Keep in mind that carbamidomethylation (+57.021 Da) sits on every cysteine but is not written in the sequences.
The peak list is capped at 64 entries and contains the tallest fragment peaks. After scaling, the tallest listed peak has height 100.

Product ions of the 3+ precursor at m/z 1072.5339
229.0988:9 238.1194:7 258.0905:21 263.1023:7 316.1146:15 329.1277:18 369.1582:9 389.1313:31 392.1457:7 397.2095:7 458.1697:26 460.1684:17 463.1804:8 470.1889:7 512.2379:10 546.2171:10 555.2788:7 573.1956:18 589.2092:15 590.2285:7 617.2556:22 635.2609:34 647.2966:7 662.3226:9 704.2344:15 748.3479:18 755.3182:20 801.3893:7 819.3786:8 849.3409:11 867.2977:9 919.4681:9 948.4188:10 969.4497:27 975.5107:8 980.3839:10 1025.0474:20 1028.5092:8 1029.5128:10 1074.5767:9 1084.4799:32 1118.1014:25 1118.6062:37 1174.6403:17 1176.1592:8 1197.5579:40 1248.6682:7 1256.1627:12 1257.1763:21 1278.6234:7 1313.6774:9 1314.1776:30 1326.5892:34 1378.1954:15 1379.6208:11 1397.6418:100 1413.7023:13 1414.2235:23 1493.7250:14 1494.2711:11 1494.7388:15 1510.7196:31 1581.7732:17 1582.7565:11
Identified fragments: {"y(15)(2+)": 919.4681, "y(19)(2+)": 1118.6062, "y(22)(2+)": 1314.1776, "y(24)(2+)": 1414.2235, "y(25)(2+)": 1494.2711, "b(2)": 229.0988, "b(3)": 389.1313, "b(4)": 460.1684, "b(5)": 589.2092, "b(6)": 704.2344, "b(7)": 867.2977, "b(8)": 980.3839, "y(5)-H2O": 555.2788, "int(AED)": 316.1146, "int(PCA)": 329.1277, "int(PCAE)": 458.1697, "int(PCAED)": 573.1956}
Rank 1: MPCAEDYLSVVLNQLCVLHEK(+42.05)TPVSDR
Confidence in the match: very weak
Neutral mass: 3214.580 Da

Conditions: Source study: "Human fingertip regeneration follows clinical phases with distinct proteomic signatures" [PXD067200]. Species sampled: Homo sapiens. Human fingertip amputations were treated with a silicone finger cap with a reservoir from which wound fluid was collected at regular intervals during regeneration. Wound fluid proteomes were profiled by gel-based LC-MS/MS to characterize four clinically defined regeneration phases (coagulation, hypergranulation, proliferation, epithelialization). Each wound fluid sample was separated on a gel and cut into several regions that were measured separately. Experimental condition: material: wound fluid; clinical group: fingertip amputation wound; treatment: silicone finger cap. The proteins underwent trypsin digestion. Instrument = Q Exactive HF.